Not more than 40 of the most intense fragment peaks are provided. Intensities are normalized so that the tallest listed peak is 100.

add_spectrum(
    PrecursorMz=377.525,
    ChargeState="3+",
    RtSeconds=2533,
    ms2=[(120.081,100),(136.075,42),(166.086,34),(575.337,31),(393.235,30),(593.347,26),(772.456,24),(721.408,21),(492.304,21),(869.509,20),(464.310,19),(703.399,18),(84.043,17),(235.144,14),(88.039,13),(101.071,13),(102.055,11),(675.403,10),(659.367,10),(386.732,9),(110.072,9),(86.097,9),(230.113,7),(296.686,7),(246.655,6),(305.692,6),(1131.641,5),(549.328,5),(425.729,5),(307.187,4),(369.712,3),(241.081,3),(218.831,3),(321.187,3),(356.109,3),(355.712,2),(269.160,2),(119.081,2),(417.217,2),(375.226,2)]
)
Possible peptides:
1) RVHVTQEDF (99%)
PTMs: none; Formula: C49H75N15O16; Matched intensity: 50%; Bonds covered: 6 of 8; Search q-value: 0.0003; Protein's organism: Homo sapiens
Peak annotations: 84.043 [imm(E-H2O)], 88.039 [imm(D)], 101.071 [imm(Q)], 102.055 [imm(E)], 110.072 [imm(H)], 166.086 [y1], 230.113 [int(TQ)], 246.655 [b4++], 375.226 [b3-H2O], 393.235 [b3], 417.217 [b7-NH3++], 425.729 [b7++], 464.310 [a4], 492.304 [b4], 575.337 [b5-H2O], 593.347 [b5], 703.399 [b6-H2O], 721.408 [b6]

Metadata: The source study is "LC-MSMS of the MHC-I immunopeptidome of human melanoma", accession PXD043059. The sample material stems from Homo sapiens. Sample details: extract: MHC class I immunoprecipitated peptides. Digestion enzyme: none used. Instrument: orbitrap.